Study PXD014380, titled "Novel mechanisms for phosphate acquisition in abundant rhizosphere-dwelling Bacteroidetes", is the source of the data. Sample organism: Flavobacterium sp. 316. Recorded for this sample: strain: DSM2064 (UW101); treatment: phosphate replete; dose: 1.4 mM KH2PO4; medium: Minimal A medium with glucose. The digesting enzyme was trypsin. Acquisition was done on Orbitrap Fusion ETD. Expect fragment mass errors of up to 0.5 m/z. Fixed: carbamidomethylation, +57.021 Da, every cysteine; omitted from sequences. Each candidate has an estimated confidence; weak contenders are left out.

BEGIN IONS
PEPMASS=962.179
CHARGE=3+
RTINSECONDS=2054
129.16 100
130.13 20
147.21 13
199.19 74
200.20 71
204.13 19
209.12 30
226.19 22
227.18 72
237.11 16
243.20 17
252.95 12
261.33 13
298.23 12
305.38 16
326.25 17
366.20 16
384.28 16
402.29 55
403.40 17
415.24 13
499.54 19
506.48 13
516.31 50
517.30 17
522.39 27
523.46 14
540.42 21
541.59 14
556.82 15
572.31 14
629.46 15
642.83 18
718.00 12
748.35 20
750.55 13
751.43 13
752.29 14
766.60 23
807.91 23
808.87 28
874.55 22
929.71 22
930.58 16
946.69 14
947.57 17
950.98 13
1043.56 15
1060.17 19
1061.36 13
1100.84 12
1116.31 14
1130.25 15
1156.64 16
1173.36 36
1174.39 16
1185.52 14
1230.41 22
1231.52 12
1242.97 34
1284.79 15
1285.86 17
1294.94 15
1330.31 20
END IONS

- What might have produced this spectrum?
  1. IIAKNPEHAHLFNDKINYHINPTGK (prob. 0.99)

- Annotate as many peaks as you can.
  129.16 y1-H2O; 147.21 y1; 199.19 a2; 204.13 y2; 209.12 b2-H2O; 227.18 b2; 298.23 b3; 305.38 y3; 402.29 y4; 403.40 y4 13C; 516.31 y5; 517.30 y5 13C; 522.39 b5-H2O or y9(2+); 540.42 b5; 629.46 y6; 766.60 y7 or b7; 929.71 y8; 930.58 y8 13C; 1043.56 y9; 1060.17 y18(2+) or b18(2+); 1156.64 y10; 1173.36 y20(2+); 1185.52 b20(2+); 1230.41 y21(2+); 1284.79 y11

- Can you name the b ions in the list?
  b2, b3, b5 and b20.